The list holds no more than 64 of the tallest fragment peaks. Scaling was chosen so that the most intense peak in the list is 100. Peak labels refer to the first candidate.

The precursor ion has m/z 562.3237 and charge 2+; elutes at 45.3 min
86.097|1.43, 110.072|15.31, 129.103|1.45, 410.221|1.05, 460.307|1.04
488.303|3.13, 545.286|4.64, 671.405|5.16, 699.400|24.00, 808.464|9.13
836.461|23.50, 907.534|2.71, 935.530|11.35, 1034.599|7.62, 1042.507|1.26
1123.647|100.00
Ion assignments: 488.303 b(4), 699.400 b(6), 836.461 b(7), 935.530 b(8), 1034.599 b(9), 410.221 b(7)-NH3++, 460.307 a(4), 671.405 a(6), 808.464 a(7), 907.534 a(8), 1123.647 precursor, 86.097 imm. L/I, 110.072 imm. H
Best match: RIFAPNHVVA
Confidence in the match: confident
Other contenders: none in contention
Chemical formula: C52H82N16O12; Calculated mass: 1122.6298 Da; Error: +2.7 ppm; Bonds covered: 5 of 9; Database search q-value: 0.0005; Protein: Large ribosomal subunit protein eL20 (RPL18A, Q02543); Protein's organism: Homo sapiens; Observed mass: 1122.633 Da; Residues whose order the peaks leave open: R1-A4, P5-N6

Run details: The sample analysed here came from Homo sapiens. Experimental condition: run type: fraction series; strain: SK-N-MC expressing HLA-A*02:01; material: cells; health: Ewing sarcoma; treatment: untreated; extract: HLA class I peptides (bb7.2 immunoprecipitation); fraction: 8. No protease digestion was performed before the peptides were measured. The peptides were measured on Orbitrap Fusion.